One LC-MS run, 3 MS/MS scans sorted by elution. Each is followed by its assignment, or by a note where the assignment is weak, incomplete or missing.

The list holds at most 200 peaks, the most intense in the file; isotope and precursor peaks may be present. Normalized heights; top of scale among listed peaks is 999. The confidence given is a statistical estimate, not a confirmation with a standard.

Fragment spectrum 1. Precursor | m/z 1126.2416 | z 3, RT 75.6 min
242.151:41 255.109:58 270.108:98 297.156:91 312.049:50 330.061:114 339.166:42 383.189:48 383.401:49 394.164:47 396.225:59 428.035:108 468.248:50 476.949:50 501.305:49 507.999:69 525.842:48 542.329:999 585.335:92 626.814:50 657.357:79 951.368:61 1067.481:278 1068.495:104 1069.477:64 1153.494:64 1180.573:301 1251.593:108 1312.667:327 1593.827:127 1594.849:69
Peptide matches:
* HPLAVSSMDELANGTFLPAIGEIDQLDPQAVK, low, 60%
Peaks accounted for:
int(QL)	242.151
int(PQA)	297.156
int(PQAV)	396.225
int(PAIGE)	468.248
y(5)	542.329
y(6)	657.357
b(10)	1067.481
b(11)	1180.573
b(12)	1251.593
y(12)	1312.667
y(15)	1593.827

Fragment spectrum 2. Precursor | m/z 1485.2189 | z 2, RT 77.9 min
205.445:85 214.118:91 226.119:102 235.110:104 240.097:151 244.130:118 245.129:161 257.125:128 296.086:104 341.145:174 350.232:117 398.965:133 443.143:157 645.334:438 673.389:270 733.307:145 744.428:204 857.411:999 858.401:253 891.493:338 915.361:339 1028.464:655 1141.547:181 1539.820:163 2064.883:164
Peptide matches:
* KDDTEYYLLSSDYVSVAEFAGQEVLK, high, 90%
Peaks accounted for:
b(2)-H2O	226.119
b(2)	244.130
int(AGQ)	257.125
b(3)-H2O	341.145
y(6)	673.389
y(7)	744.428
y(8)	891.493
b(7)	915.361
b(8)	1028.464
b(9)	1141.547
y(14)	1539.820

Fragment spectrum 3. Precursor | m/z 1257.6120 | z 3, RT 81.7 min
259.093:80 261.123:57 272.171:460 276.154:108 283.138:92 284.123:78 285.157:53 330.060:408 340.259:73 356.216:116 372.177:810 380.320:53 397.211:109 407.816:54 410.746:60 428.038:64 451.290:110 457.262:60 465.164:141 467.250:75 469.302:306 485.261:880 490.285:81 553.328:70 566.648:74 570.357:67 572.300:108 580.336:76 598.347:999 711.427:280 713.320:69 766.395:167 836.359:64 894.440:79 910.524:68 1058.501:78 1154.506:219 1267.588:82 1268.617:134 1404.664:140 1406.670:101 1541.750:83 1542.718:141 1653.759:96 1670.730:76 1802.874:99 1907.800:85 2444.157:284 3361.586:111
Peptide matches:
* LIIEELLEDGSDPDALYTIEHHLSADDFETLEK, high, 90%
Peaks accounted for:
y(2)	276.154
int(PDA)	284.123
b(3)	340.259
int(IIE)	356.216
int(IEE)	372.177
b(4)-H2O	451.290
b(4)	469.302
int(IIEE)	485.261
y(4)	490.285
b(5)-H2O	580.336
b(5)	598.347
b(6)	711.427
y(6)	766.395
y(10)	1154.506
y(11)	1267.588
y(12)	1404.664
y(21)	2444.157

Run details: Runs appear to be phosphoproteomic analyses (HAMMOC phosphopeptide enrichment) of Klebsiella pneumoniae and a magA-related sample. Proteolysis: trypsin.